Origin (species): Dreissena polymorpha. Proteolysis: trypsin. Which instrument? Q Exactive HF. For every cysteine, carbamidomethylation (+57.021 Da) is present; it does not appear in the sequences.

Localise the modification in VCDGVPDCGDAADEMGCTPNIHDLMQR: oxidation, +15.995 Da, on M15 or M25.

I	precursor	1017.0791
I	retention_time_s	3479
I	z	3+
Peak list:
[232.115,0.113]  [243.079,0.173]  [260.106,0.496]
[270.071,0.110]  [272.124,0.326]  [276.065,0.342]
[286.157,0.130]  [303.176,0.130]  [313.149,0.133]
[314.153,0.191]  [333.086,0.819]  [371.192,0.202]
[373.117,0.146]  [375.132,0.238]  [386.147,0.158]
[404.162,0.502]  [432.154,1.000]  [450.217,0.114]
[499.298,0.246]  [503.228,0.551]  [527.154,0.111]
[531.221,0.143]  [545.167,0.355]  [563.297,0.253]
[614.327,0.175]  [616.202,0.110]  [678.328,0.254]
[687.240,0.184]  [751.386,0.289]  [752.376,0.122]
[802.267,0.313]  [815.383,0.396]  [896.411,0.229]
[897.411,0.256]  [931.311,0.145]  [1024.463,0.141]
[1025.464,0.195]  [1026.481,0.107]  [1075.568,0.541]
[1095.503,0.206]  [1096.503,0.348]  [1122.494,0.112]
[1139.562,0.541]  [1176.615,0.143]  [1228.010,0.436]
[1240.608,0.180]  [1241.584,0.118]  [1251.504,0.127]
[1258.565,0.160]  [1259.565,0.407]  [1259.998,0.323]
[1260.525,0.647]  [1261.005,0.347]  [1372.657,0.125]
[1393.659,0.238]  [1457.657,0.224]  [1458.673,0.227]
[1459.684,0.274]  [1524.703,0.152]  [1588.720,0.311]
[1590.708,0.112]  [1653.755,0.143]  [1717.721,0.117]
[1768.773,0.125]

Ion(s) y5 at 678.328, y6 at 815.383 and y9 at 1139.562: match for M25, no match for M15. Modified at M25: VCDGVPDCGDAADEMGCTPNIHDLM(ox)QR.

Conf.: confident, 99%
Peak assignments:
y2	303.176
y3	450.217
y4	563.297
y5	678.328
y6	815.383
y9	1139.562
y10	1240.608
y12	1457.657
y13	1588.720
y14	1717.721
y22^2+	1259.998
b2	260.106
b3	375.132
b4	432.154
b5	531.221
y4-64	499.298
y5-64	614.327
y6-64	751.386
y9-64	1075.568
y10-64	1176.615
y12-64	1393.659
y13-64	1524.703
y14-64	1653.755
y15-64	1768.773
y22-64^2+	1228.010
y22-17^2+	1251.504
a2	232.115
a4	404.162
a5	503.228
DGV internal	272.124
TPN internal	313.149
CDG internal	333.086
PDC internal	373.117
PDCGD internal	545.167
PDCGDA internal	616.202